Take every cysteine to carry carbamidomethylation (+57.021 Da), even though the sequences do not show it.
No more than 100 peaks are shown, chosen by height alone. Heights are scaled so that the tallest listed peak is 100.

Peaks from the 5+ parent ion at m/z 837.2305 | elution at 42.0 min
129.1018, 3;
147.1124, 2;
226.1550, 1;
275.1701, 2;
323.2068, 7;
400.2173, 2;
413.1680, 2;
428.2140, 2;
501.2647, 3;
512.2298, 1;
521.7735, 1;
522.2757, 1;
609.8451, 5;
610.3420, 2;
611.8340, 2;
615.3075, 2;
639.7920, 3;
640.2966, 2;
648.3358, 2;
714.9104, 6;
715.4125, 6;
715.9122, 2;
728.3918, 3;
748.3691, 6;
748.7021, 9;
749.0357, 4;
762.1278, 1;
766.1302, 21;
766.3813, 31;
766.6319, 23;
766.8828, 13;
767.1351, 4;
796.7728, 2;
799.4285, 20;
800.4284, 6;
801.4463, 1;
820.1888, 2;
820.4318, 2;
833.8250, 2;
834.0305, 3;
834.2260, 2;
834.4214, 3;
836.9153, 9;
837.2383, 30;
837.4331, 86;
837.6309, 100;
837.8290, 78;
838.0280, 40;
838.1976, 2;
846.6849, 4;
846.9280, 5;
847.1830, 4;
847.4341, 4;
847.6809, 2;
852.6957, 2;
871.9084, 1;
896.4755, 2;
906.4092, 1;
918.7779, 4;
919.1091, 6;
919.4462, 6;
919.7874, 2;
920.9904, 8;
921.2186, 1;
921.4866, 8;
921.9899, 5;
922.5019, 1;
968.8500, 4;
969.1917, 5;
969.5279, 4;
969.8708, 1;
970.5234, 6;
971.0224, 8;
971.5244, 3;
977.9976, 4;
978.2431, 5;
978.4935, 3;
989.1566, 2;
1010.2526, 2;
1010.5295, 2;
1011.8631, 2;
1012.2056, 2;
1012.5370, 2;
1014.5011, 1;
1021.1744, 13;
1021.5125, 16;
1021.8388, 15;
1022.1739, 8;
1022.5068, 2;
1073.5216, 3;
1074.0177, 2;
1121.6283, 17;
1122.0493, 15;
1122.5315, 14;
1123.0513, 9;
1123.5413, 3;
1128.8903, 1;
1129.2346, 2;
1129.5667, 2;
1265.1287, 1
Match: RLTDELAPPKPPLPEGEVPPPRPPPPEEKDEEFPEQK
Est. probability: 99%
Chemical formula: C189H293N47O60 | Mass error: -3.8 ppm | Protein match: Vinculin (VCL, P18206) | Position in protein: 853-889 | Taxon: Homo sapiens
Ion assignments: 147.11 y1+, 275.17 y2+, 501.26 y4+, 648.34 y5+, 906.41 y7+, 639.79 y10++, 1073.52 y18++, 1122.05 y19++, 748.37 y19+++, 918.78 y24+++, 1021.17 y27+++, 615.31 b5+, 728.39 b6+, 799.43 b7+, 400.22 b7++, 896.48 b8+, 1121.63 b10+, 609.85 b11++, 714.91 b13++, 920.99 b17++, 970.52 b18++, 968.85 b27+++, 1011.86 b28+++, 129.10 y1-H2O+, 1010.53 b19-NH3++, 833.83 p-NH3^5, 226.16 int PK, 323.21 int PPK, 413.17 int PEGE, 512.23 int PEGEV, 610.34 b11++ iso1, 640.30 y10++ iso1, 715.41 b13++ iso1, 715.91 b13++ iso2, 748.70 y19+++ iso1, 749.04 y19+++ iso2, 800.43 b7+ iso1, 834.03 p-NH3^5 iso1, 834.23 p-NH3^5 iso2, 834.42 p-NH3^5 iso3, 919.11 y24+++ iso1, 919.45 y24+++ iso2, 919.79 y24+++ iso3, 921.49 b17++ iso1, 921.99 b17++ iso2, 969.19 b27+++ iso1, 969.53 b27+++ iso2, 969.87 b27+++ iso3, 971.02 b18++ iso1, 971.52 b18++ iso2, 1012.21 b28+++ iso1, 1012.54 b28+++ iso2, 1021.51 y27+++ iso1, 1021.84 y27+++ iso2, 1022.17 y27+++ iso3, 1074.02 y18++ iso1

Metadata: This sample is of Homo sapiens origin. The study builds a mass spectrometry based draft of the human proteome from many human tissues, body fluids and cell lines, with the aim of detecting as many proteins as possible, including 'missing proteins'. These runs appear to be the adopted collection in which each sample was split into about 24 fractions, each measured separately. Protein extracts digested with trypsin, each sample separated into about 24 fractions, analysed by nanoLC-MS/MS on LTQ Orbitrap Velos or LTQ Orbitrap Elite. Peptide fragmentation: HCD.